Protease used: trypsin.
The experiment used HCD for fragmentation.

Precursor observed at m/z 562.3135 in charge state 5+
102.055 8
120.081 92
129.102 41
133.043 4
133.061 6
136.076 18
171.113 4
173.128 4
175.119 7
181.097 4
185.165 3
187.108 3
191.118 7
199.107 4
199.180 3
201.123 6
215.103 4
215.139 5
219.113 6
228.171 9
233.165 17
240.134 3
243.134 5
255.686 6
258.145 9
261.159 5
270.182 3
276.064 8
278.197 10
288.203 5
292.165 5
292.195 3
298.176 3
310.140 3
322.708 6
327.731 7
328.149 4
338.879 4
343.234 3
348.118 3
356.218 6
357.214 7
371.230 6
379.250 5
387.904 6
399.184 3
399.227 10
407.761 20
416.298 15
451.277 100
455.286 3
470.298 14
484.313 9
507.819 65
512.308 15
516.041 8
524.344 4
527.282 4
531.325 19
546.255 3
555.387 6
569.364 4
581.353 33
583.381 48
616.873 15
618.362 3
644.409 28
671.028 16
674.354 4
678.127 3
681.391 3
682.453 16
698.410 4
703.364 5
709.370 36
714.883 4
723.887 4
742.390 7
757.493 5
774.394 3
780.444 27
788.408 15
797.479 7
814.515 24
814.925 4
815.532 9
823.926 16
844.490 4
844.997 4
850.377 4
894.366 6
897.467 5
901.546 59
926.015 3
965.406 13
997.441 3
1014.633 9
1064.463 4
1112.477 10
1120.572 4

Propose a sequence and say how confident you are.
VKELLVDC[Carbamidomethyl]YKPTEAFISGLLDKIR
P(correct): 0.98

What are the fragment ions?
E immonium = 102.055, F immonium = 120.081, C(cam) immonium = 133.043, Y immonium = 136.076, int GL = 171.113, int IS-CO = 173.128, y(1) = 175.119, int PT-H2O = 181.097, int VD-CO = 187.108, int AF-CO = 191.118, int PT = 199.107, int IS = 201.123, int VD = 215.103, int EL-CO = 215.139, int AF = 219.113, b(2) = 228.171, int FI-CO = 233.165, int KE-H2O = 240.134, int EL = 243.134, int KE = 258.145, int FI = 261.159, int DC[Carbamidomethyl] = 276.064, y(2) = 288.203, int YK = 292.165, b(5)^2 = 292.195, int PTE-H2O = 310.140, y(5)^2 = 322.708, int PTE = 328.149, y(9)^3 = 338.879, int ELL = 356.218, b(3) = 357.214, int KEL = 371.230, y(6)^2 = 379.250, y(10)^3 = 387.904, int PTEA = 399.184, int GLLD = 399.227, y(7)^2 = 407.761, y(3) = 416.298, y(8)^2 = 451.277, int ELLV = 455.286, b(4) = 470.298, int KELL = 484.313, y(9)^2 = 507.819, y(4) = 531.325, int PTEAF = 546.255, a(5) = 555.387, y(10)^2 = 581.353, b(5) = 583.381, y(11)^2 = 616.873, y(5) = 644.409, y(17)^3 = 671.028, y(12)^2 = 681.391, b(6) = 682.453, y(18)^3 = 709.370, b(12)-H2O^2 = 714.883, b(12)^2 = 723.887, y(19)^3 = 742.390, y(6) = 757.493, y(14)^2 = 780.444, b(13)^2 = 788.408, b(7) = 797.479, y(7) = 814.515, b(14)-H2O^2 = 814.925, b(14)^2 = 823.926, y(15)^2 = 844.490, y(15)^2+i = 844.997, b(15)^2 = 897.467, y(8) = 901.546, y(16)^2 = 926.015, y(9) = 1014.633, b(9) = 1120.572